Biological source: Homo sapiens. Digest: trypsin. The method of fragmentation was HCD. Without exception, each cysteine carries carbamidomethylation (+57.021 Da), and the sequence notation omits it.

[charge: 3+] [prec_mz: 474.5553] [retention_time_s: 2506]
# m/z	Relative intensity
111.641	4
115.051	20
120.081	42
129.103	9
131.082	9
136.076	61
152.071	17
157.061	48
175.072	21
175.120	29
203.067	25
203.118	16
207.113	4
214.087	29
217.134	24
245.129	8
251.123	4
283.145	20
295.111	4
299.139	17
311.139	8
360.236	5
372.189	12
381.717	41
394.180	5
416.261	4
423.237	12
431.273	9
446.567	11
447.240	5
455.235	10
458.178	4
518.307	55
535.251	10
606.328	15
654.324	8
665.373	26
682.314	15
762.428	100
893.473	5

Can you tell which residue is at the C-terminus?
R, arginine.

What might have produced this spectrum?
SDYFM(+15.99)PFSAGKR
Reliability: firm, 99%
Not ruled out: none

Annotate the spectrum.
120.081 [F immonium], 136.076 [Y immonium], 175.072 [a2], 175.120 [y1], 203.067 [b2], 217.134 [internal PF-CO], 245.129 [internal PF], 283.145 [internal YF-CO], 295.111 [internal FM(+15.99)], 311.139 [internal YF], 360.236 [y3], 381.717 [y7^2], 423.237 [y8-CH4SO^2], 431.273 [y4], 455.235 [y8^2], 458.178 [internal YFM(+15.99)], 518.307 [y5], 665.373 [y6], 762.428 [y7]

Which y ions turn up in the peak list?
y1, y3, y4, y5, y6, y7 and y8.

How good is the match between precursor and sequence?
With a calculated m/z of 474.5555, the error comes to -0.3 ppm.